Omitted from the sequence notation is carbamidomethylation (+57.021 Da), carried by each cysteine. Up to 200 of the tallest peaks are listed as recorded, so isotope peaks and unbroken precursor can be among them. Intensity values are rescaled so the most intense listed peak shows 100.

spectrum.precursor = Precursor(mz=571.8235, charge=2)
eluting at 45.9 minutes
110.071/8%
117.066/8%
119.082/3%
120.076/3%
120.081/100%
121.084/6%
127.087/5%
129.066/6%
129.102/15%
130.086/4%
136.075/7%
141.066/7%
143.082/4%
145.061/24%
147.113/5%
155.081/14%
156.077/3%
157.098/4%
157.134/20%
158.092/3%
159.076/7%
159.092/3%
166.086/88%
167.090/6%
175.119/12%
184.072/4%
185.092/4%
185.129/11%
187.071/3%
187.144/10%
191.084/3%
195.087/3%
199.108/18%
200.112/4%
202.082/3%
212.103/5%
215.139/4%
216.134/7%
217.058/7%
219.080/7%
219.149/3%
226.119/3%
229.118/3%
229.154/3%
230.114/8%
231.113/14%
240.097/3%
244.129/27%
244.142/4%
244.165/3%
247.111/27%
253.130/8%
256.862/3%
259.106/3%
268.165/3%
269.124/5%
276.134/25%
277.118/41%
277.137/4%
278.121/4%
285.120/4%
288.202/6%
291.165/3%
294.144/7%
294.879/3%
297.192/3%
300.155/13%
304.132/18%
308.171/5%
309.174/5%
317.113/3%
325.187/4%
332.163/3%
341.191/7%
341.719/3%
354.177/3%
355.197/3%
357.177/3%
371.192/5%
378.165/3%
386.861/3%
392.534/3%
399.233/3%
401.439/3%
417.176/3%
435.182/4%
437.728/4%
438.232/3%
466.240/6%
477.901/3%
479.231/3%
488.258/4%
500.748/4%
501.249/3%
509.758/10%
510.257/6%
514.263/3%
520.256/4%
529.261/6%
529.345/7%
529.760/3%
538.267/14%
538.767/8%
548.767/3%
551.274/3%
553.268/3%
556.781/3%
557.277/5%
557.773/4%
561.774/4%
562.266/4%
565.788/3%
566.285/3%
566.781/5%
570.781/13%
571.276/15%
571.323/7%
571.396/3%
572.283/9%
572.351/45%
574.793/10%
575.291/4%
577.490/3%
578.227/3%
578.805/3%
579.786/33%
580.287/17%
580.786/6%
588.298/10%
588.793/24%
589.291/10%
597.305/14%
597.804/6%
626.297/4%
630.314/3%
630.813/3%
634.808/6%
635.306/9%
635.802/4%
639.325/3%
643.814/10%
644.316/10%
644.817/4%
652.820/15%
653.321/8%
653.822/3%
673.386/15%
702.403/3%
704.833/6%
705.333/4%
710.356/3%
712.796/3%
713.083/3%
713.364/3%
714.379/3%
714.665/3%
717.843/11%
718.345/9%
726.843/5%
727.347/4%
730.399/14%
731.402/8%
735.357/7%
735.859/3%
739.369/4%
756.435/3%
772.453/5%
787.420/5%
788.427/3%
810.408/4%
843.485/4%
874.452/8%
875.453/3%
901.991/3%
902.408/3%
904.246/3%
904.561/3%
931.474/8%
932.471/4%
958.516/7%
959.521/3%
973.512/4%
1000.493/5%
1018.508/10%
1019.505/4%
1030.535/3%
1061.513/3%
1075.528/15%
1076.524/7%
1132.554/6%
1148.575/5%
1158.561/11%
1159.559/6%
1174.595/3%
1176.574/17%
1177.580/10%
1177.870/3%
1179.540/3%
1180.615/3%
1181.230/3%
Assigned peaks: 157.13 a2, 673.39 y7, 129.10 y1-H2O, 300.16 b3, 185.13 b2, 958.52 y10, 772.45 y8, 371.19 b4, 147.11 y1, 130.09 y1-NH3, 843.49 y9, 959.52 y10 isotope
Likeliest peptide: ALDAVTPASVAK - 0.90
PTMs: none | Elemental formula: C50H87N13O17 | Mass error: -1.6 ppm | Intensity explained: 7% | Protein: Cytochrome b-c1 complex subunit 2, mitochondrial (A0A0F7SJD9) | Position in protein: 406-417 | Order taken from the database: A1-L2, T6-A11

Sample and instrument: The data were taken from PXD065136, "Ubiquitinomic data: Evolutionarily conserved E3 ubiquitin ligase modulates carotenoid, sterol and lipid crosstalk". organism=Phaffia rhodozyma. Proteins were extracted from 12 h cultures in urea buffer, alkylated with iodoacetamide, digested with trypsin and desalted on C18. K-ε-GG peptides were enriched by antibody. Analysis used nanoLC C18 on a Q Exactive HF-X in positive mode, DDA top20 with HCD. Sample conditions: strain: CBS 6938; genotype: wild type; material: cells; time: 12 h culture; extract: K-ε-GG ubiquitin remnant peptide enrichment. Enzymatic digestion was performed using trypsin. Spectra were recorded on Q Exactive HF-X using HCD fragmentation.